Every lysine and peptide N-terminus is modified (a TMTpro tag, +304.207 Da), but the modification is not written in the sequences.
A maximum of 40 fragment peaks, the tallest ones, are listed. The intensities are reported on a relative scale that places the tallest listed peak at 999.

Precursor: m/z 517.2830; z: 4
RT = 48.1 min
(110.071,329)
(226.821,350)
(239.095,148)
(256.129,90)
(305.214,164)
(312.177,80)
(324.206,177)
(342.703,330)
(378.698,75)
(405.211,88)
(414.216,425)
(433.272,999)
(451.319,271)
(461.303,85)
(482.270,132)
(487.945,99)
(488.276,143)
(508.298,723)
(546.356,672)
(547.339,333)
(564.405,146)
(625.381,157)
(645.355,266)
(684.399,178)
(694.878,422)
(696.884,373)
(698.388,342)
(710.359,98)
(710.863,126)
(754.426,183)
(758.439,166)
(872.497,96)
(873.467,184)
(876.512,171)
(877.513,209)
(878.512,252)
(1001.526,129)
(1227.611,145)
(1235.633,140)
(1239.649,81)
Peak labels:
imm. H 110.071
internal TPG 256.129
tag ion 305.214
y2 312.177
b1 433.272
y4 508.298
b2 546.356
y5 645.355
y12²⁺ 710.359
y12²⁺ isotope 710.863
y6 758.439
y7 873.467
y8 1001.526
ID: QLTPGTYQDIHPVHR
Reliability: very strong
Close rivals: n/a
Modifications: only the fixed ones | Theoretical neutral mass: 2065.1030 Da | Matched intensity: 42% | Cleavages seen: 9 of 14 | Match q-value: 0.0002 | Protein's organism: Bdellovibrio bacteriovorus | Neutral mass: 2065.103 Da | Residues the ladder does not order: P4-Y7, P12-V13, H14-R15

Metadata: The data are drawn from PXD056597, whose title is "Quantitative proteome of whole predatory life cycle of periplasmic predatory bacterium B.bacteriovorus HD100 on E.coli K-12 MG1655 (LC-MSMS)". organism=Bdellovibrio bacteriovorus HD100. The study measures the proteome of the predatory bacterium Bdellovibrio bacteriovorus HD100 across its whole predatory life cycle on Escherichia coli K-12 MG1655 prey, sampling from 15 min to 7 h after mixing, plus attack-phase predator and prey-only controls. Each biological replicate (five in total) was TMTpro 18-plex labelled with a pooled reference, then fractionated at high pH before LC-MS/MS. Experimental condition: strain: HD100 and K-12 MG1655; material: cell pellet; genotype: wild type; medium: Ca/HEPES buffer. Enzyme used for proteolysis: trypsin. The instrument in this experiment was Orbitrap Fusion Lumos.